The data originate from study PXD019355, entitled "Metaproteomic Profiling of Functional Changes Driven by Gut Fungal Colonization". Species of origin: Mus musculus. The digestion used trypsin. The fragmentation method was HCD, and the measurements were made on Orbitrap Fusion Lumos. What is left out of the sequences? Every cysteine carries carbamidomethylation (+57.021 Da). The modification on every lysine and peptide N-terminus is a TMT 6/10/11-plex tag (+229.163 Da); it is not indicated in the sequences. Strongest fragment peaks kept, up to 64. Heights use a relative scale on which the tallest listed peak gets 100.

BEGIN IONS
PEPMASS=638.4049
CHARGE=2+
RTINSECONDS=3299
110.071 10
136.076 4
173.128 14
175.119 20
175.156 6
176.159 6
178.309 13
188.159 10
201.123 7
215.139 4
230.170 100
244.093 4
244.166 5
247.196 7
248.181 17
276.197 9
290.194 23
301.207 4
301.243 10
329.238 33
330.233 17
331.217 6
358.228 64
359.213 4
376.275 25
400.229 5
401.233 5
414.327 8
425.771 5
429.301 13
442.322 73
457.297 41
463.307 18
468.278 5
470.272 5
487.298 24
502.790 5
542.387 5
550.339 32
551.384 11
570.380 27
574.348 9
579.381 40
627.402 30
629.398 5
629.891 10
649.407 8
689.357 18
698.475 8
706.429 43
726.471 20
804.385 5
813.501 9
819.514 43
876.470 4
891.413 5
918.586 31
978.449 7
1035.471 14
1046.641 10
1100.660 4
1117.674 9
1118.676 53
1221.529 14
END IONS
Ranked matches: {"QVLGVSSK": "99%"}
Chemical formula: C51[13C]8H104N12[15N]2O16
Mass error: -0.9 ppm
Bonds covered: 7 of 7
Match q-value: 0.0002
Protein: Microsomal triglyceride transfer protein large subunit (Mttp, O08601)
Protein positions: 206-213
Protein's organism: Mus musculus
Cleavage: one end was not made by the enzyme
Stretches of unproven order: none
Peak assignments: whole tag at 230.170 | b1 at 358.228 | y5 at 706.429 | y6 at 819.514 | b2 at 457.297 | y3 at 550.339 | y7 at 918.586 | b4 at 627.402 | b3 at 570.380 | y1 at 376.275 | b5 at 726.471 | y2 at 463.307 | a1 at 330.233 | a2 at 429.301 | precursor-NH3++ at 629.891 | b6 at 813.501 | a5 at 698.475 | y4 at 649.407 | a3 at 542.387 | precursor-H2O++ at 629.398